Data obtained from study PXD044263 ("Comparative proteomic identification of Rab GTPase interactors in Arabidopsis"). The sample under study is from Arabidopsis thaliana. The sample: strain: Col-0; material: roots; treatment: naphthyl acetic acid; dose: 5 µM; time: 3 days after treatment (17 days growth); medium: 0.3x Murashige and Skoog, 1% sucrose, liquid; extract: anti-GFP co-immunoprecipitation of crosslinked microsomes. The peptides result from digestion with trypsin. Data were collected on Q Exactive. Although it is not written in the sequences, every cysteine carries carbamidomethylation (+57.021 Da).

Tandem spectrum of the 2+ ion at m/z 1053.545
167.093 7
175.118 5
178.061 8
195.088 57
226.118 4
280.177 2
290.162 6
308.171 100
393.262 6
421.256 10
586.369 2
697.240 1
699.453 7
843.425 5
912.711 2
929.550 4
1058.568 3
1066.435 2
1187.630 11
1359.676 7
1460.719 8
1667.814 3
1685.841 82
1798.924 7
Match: GHLIPQTGDEETELGLAAVR, probability 0.99
Modified residues: none | Theoretical neutral mass: 2105.0753 Da | Bonds covered: 10 of 19 | Protein match: Indole glucosinolate O-methyltransferase 5 (IGMT5, Q9SRD4) | Position in protein: 2-21 | Precursor neutral mass: 2105.075 Da | Residues whose order the peaks leave open: G1-H2, P5-Q6, G8-D9, T12-E13, G15-V19
Peaks accounted for:
y1: 175.118
y6: 586.369
y7: 699.453
y9: 929.550
y11: 1187.630
y13: 1359.676
y14: 1460.719
y16: 1685.841
y16++: 843.425
y17: 1798.924
b2: 195.088
b3: 308.171
b4: 421.256
y16-H2O: 1667.814
b3-H2O: 290.162
a2: 167.093
a3: 280.177
a4: 393.262
PQ internal: 226.118